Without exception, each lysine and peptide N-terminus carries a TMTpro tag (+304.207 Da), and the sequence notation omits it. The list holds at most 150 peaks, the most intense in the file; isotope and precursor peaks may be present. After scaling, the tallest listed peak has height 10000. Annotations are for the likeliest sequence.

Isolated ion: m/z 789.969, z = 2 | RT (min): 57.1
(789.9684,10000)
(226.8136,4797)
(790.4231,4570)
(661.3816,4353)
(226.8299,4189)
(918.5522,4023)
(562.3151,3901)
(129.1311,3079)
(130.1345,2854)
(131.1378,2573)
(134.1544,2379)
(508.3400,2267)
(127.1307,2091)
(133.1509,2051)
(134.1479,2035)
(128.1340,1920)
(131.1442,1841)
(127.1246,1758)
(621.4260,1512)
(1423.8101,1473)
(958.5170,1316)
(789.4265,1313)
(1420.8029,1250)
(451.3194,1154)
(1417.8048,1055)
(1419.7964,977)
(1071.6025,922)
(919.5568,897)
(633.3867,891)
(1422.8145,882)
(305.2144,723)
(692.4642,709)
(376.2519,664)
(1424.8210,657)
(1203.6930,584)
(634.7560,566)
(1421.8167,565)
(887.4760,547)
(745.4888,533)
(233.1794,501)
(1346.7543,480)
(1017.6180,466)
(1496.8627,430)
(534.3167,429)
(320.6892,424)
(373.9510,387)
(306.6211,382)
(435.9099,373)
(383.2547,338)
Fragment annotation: 451.32 y1, 508.34 y2, 621.43 y3, 692.46 y4, 918.55 y6, 1017.62 y7, 1203.69 y9, 376.25 b1, 562.32 b3, 661.38 b4, 887.48 b6, 958.52 b7, 1071.60 b8, 534.32 a3, 633.39 a4, 789.97 prec 2+, 305.21 tag ion, 127.12 reporter, 127.13 reporter, 128.13 reporter, 129.13 reporter, 130.13 reporter, 131.14 reporter, 131.14 reporter, 133.15 reporter, 134.15 reporter, 134.15 reporter, 919.56 y6 iso1
Interpretation: AGEVPEAIGK
ID confidence: very high
Mods: only the fixed ones
Calculated mass: 1577.9274 Da
Bonds covered: 7 of 9
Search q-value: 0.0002
From protein: Small ribosomal subunit protein uS5 (rpsE, Q6MJ29)
Location: 53-62
Protein's organism: Bdellovibrio bacteriovorus
Observed mass: 1577.923 Da
Residues whose order the peaks leave open: G2-E3, P5-E6

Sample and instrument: The analysed material came from Bdellovibrio bacteriovorus HD100. Digested with trypsin. Analysis was carried out on Orbitrap Fusion Lumos.